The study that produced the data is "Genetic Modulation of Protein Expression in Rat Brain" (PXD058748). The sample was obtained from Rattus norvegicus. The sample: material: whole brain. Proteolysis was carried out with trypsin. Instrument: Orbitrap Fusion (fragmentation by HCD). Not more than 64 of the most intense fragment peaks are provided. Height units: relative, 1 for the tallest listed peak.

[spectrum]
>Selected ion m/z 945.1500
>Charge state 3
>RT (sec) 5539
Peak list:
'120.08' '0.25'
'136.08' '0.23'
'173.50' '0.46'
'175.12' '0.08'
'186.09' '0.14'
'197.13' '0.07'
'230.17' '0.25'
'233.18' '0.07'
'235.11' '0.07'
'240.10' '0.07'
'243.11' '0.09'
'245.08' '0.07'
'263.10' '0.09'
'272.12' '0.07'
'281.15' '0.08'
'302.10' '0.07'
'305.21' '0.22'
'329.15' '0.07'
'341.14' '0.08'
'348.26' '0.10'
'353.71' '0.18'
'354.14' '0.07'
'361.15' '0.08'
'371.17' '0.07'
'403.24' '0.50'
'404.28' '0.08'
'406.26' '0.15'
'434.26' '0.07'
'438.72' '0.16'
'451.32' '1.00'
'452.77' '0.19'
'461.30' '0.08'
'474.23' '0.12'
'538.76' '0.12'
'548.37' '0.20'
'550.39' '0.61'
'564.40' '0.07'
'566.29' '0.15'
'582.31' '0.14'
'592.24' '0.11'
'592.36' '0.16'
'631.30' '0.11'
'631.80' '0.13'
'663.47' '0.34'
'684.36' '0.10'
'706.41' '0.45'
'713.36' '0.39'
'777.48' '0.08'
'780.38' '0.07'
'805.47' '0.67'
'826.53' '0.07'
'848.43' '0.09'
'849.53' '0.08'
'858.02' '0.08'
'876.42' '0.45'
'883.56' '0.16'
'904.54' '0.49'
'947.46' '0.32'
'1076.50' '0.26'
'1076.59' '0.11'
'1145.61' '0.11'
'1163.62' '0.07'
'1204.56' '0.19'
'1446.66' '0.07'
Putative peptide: [+304.2071]-TC[+57.0215]FYAEQGGQIFDEGYLVK[+304.2071], firm
Mods: a TMTpro tag on the N-terminus, carbamidomethylation on C2 and a TMTpro tag on K19
Chemical formula: C117[13C]14H195N25[15N]4O38S
Precursor mass error: -0.3 ppm
Bonds covered: 13 of 18
Protein match: Alanine--tRNA ligase, cytoplasmic (Aars1, P50475)
Residues: 532-550
Residues whose order the peaks leave open: G8-Q10, I11-E14
Fragment matches:
imm F 120.08
imm Y 136.08
QGG internal 243.11
DEG internal 302.10
cleaved tag 305.21
AEQ internal 329.15
QGGQ internal 371.17
b1 406.26
y1 451.32
y2 550.39
b2 566.29
y3 663.47
b3 713.36
y4 826.53
a4 848.43
b4 876.42
y5 883.56
b5 947.46
b6 1076.50
b7 1204.56
b10 1446.66